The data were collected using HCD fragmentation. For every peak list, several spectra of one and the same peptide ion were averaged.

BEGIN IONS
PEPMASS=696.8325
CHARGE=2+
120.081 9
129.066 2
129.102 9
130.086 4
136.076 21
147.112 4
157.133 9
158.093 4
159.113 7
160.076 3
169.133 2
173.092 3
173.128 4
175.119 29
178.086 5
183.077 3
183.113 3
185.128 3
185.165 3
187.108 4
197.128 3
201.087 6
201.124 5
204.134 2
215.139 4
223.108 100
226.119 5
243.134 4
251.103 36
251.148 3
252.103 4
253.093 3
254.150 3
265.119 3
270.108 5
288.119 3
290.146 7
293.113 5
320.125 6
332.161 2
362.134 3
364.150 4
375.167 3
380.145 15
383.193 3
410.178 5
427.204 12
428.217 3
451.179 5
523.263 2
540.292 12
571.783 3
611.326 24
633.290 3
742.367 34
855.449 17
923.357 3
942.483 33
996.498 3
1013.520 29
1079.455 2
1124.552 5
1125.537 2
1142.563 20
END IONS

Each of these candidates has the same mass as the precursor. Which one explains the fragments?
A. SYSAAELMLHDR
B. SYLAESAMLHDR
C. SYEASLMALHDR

SYEASLMALHDR, candidate C. Series b and y, matched ions: 7 for A, 8 for B and 14 for C.

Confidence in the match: 99%
Annotation:
- 175.119: y1 +R
- 290.146: y2 +D
- 427.204: y3 +H
- 540.292: y4 +L
- 611.326: y5 +A
- 742.367: y6 +M
- 855.449: y7 +L
- 942.483: y8 +S
- 1013.520: y9 +A
- 1142.563: y10 +E
- 571.783: y10++
- 251.103: b2 +SY
- 380.145: b3 +E
- 451.179: b4 +A
- 158.093: y1-NH3
- 410.178: y3-NH3
- 523.263: y4-NH3
- 996.498: y9-NH3
- 1124.552: y10-H2O
- 1125.537: y10-NH3
- 362.134: b3-H2O
- 633.290: b6-H2O
- 223.108: a2
- 157.133: int. AL-CO
- 173.092: int. EA-CO
- 173.128: int. SL-CO
- 183.077: int. EA-H2O
- 183.113: int. SL-H2O
- 185.128: int. AL
- 201.087: int. EA
- 201.124: int. SL
- 251.148: int. LH
- 253.093: int. HD
- 265.119: int. YE-CO
- 270.108: int. EAS-H2O
- 288.119: int. EAS
- 293.113: int. YE
- 332.161: int. SLM
- 364.150: int. YEA
- 136.076: imm Y
- 252.103: b2 13C